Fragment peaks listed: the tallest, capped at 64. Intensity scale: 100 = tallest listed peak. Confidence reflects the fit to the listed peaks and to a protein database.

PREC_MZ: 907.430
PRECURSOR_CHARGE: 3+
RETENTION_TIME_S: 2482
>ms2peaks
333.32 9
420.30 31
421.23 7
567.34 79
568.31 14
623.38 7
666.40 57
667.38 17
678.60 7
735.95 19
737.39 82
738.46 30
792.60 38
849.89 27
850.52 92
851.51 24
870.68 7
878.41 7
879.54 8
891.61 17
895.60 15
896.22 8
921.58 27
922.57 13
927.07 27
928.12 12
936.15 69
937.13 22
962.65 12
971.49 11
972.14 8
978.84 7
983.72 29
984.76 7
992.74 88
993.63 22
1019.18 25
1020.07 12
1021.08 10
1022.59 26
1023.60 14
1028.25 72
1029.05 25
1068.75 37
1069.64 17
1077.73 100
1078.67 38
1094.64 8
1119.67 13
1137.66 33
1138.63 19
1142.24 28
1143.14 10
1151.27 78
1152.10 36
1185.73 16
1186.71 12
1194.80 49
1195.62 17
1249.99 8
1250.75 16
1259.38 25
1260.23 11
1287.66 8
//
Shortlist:
1. IDDAHAPIEMFDDLDTALAVFSEGK [99%]
Chemical formula: C120H182N28O42S
Monoisotopic mass: 2719.2687 Da
Intensity explained: 81%
Bond coverage: 15 of 24
Observed mass: 2719.268 Da
Order not shown by the fragments: I1-A6, P7-E9, M10-D12
Matched peaks:
| m/z | ion |
|---|---|
| 333.32 | y3 |
| 420.30 | y4 |
| 421.23 | y4 iso1 |
| 567.34 | y5 |
| 568.31 | y5 iso1 |
| 623.38 | b6 |
| 666.40 | y6 |
| 667.38 | y6 iso1 |
| 678.60 | b12++ |
| 735.95 | b13++ |
| 737.39 | y7 |
| 738.46 | y7 iso1 |
| 792.60 | b14++ |
| 849.89 | b15++ |
| 850.52 | y8 |
| 851.51 | y8 iso1 |
| 891.61 | b16-H2O++ |
| 921.58 | y9 |
| 922.57 | y9 iso1 |
| 927.07 | b17-H2O++ |
| 936.15 | b17++ |
| 962.65 | b9 |
| 983.72 | b18-H2O++ |
| 992.74 | b18++ |
| 1019.18 | b19-H2O++ |
| 1022.59 | y10 |
| 1023.60 | y10 iso1 |
| 1028.25 | b19++ |
| 1068.75 | b20-H2O++ |
| 1077.73 | b20++ |
| 1119.67 | y11-H2O |
| 1137.66 | y11 |
| 1138.63 | y11 iso1 |
| 1142.24 | b21-H2O++ |
| 1151.27 | b21++ |
| 1185.73 | b22-H2O++ |
| 1194.80 | b22++ |
| 1249.99 | b23-H2O++ |
| 1250.75 | y12 |
| 1259.38 | b23++ |
| 1287.66 | b24++ |

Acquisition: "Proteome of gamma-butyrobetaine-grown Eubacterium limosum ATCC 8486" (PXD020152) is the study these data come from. Taxonomy: Eubacterium limosum. Proteome of Eubacterium limosum grown on gamma-butyrobetaine to identify enzymes for its demethylation. Four biological replicate cultures were analyzed; comparison to lactate-grown cells comes from earlier datasets. The proteins had been digested by trypsin. Recorded on Orbitrap Fusion. MS2 resolution: low (0.5 m/z tolerance).